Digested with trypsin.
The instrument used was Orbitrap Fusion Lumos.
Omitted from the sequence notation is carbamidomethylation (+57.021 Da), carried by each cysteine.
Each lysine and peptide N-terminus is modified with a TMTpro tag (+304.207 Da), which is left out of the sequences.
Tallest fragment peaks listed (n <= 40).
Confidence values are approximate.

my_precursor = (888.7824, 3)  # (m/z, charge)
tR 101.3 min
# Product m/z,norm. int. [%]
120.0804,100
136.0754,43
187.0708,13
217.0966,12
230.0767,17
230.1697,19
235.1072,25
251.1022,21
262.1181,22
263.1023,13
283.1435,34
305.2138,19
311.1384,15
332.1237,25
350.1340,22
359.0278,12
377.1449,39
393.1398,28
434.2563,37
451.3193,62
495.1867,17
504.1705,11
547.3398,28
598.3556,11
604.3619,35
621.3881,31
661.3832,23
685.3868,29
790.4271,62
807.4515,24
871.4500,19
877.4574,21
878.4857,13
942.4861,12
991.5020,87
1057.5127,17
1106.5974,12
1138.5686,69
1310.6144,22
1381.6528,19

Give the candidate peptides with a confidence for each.
ELGGESNFGDALLDAGESM(+15.99)K
Estimated probability: 99%

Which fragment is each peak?
immonium F = 120.0804 | GE internal = 187.0708 | NF internal = 262.1181 | whole tag = 305.2138 | b1 = 434.2563 | y1 = 451.3193 | b2 = 547.3398 | y2 = 598.3556 | b3 = 604.3619 | y3-64 = 621.3881 | b4 = 661.3832 | y3 = 685.3868 | b5 = 790.4271 | y5-64 = 807.4515 | y5 = 871.4500 | b6 = 877.4574 | y6-64 = 878.4857 | y6 = 942.4861 | b7 = 991.5020 | y7 = 1057.5127 | y8-64 = 1106.5974 | b8 = 1138.5686 | b10 = 1310.6144 | b11 = 1381.6528

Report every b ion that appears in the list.
b1, b2, b3, b4, b5, b6, b7, b8, b10 and b11.